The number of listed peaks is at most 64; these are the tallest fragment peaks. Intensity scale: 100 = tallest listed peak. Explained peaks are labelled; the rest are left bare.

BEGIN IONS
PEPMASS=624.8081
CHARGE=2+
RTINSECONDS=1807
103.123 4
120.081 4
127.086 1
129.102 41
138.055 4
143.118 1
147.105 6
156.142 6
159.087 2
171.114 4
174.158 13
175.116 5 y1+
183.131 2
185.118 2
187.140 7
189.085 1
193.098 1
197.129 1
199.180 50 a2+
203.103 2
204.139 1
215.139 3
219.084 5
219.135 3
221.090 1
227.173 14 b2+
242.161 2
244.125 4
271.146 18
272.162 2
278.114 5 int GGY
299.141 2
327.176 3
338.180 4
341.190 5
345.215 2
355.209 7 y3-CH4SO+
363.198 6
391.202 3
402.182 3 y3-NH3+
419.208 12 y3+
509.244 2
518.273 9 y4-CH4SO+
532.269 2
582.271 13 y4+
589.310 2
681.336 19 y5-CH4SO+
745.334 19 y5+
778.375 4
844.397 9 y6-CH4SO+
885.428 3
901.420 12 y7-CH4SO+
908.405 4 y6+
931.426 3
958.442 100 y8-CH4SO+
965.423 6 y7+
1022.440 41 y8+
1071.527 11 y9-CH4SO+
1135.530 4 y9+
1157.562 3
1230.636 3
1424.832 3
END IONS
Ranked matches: {"LLGGYYYPM[Oxidation]R": 0.75, "LLGGYYYP[Oxidation]MR": 0.20}

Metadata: Digestion of the proteins employed trypsin.